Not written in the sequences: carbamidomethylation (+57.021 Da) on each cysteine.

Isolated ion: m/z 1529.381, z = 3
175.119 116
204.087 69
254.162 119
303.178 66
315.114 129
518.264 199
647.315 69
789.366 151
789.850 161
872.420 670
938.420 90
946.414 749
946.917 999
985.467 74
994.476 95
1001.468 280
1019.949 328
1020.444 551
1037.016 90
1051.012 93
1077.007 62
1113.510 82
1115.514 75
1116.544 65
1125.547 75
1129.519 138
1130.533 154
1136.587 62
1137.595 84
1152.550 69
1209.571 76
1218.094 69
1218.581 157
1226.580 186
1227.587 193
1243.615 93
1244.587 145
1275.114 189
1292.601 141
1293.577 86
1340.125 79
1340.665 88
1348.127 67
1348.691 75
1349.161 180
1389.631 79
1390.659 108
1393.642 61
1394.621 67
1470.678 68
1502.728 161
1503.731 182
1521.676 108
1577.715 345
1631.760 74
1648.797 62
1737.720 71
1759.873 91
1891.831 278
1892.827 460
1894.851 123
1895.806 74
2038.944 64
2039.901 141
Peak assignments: 175.119 = y(1) +R, 303.178 = y(2) +Q, 518.264 = y(4) +SQ, 647.315 = y(5) +E, 872.420 = y(7) +PQ, 1001.468 = y(8) +E, 1129.519 = y(9) +Q, 1292.601 = y(10) +Y, 1393.642 = y(11) +T, 1577.715 = y(13) +PS, 789.366 = y(13)++, 1737.720 = y(14) +C, 1891.831 = y(16) +PG, 946.414 = y(16)++, 1019.949 = y(17)++ +F, 254.162 = b(2) +RP, 1113.510 = b(10), 1226.580 = b(11) +I, 1389.631 = b(12) +Y, 1502.728 = b(13) +I, 1152.550 = b(21)++, 1218.094 = b(22)++ +M, 1348.127 = b(24)++ +IF, 1209.571 = b(11)-NH3, 985.467 = b(18)-NH3++, 1115.514 = b(20)-NH3++, 315.114 = internal-PGC, 946.917 = y(16)++ 13C, 1020.444 = y(17)++ 13C, 1227.587 = b(11) 13C, 1503.731 = b(13) 13C, 1892.827 = y(16) 13C
Proposed sequence: RPSYTN(-17.03)GPQEIYIQQGNGIFGMIFPGCPSTYQEPQESQQR 0.20 / RPSYTNGPQ(-17.03)EIYIQQGNGIFGMIFPGCPSTYQEPQESQQR 0.10
Positional isomers that this scan does not fully resolve.

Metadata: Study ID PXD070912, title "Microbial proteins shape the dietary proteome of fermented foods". Conditions of this sample: material: tempeh; extract: SDS lysate, S-Trap tryptic peptides. Peptides were produced with trypsin as the protease. MS instrument: Orbitrap Exploris 480 | fragmentation: HCD.